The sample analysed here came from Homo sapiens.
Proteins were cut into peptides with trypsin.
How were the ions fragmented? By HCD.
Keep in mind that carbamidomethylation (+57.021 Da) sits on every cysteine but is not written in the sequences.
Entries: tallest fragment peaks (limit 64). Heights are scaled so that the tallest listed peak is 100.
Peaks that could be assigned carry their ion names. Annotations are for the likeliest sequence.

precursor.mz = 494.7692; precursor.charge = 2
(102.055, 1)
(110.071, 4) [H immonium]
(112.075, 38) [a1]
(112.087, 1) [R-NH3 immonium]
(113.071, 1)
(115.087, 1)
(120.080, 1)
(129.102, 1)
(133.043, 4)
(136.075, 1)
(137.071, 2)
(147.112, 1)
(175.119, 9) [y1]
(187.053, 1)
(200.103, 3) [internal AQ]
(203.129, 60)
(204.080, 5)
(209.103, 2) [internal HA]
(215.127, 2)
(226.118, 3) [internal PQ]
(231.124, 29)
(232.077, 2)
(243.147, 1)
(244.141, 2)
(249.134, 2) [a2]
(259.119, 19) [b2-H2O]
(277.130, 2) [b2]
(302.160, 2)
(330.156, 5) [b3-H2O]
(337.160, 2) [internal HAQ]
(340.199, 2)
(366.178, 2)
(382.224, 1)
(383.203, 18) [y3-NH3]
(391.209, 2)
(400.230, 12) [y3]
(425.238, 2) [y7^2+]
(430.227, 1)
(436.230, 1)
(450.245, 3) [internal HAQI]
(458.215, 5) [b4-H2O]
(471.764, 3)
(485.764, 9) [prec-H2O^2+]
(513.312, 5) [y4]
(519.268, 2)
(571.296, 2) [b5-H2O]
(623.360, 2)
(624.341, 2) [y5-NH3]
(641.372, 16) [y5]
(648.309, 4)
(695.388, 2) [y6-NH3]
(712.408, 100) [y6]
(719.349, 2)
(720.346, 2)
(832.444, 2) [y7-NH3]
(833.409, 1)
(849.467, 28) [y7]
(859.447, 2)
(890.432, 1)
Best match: (ac)-PHAQIPQR [0.99]
Calculated mass: 987.5250 Da
Precursor error: -1.2 ppm
Bonds covered: 6 of 7
Protein: Kappa-casein (CSN3, P07498)
Measured neutral mass: 987.524 Da